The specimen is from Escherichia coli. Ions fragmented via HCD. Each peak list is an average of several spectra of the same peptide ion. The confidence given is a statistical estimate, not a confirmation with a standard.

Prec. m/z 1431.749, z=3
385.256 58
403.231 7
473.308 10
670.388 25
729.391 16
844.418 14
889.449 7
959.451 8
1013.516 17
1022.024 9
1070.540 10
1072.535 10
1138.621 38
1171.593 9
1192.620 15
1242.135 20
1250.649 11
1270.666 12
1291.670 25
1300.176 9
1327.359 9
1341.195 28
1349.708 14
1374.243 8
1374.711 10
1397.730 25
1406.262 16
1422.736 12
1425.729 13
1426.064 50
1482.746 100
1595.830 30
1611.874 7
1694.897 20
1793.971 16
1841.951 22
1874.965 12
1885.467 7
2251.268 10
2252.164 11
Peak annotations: 1482.746 = y14 | 385.256 = y3 | 1426.064 = prec-NH3^3+ | 1595.830 = y15 | 1341.195 = b26-NH3^2+ | 1397.730 = b27-NH3^2+ | 1291.670 = b25-NH3^2+ | 1242.135 = b24-NH3^2+ | 1694.897 = y16 | 1013.516 = b20-NH3^2+ | 729.391 = y7 | 1406.262 = b27^2+ | 1793.971 = y17 | 844.418 = y8 | 1349.708 = b26^2+ | 1425.729 = prec-H2O^3+ | 1270.666 = y12 | 1250.649 = b24^2+ | 1072.535 = y10 | 1070.540 = b21-NH3^2+ | 1300.176 = b25^2+ | 1022.024 = b20^2+ | 1171.593 = y11 | 959.451 = y9 | 889.449 = b9
Proposed sequence: QGEPLGLGHSILC(+57.02)ARPAIGDNPFVVVLPDVVIDDASADPLR
How sure: strong, 90%
Mods: carbamidomethylation on C13
Calculated mass: 4292.2263 Da
Cleavages seen: 13 of 40
From protein: UTP--glucose-1-phosphate uridylyltransferase (galF, P0AAB6)
Residues: 104-144
Residues whose order the peaks leave open: Q1-H9, S10-D20, N21-V24, P28-D29, A35-D38, P39-R41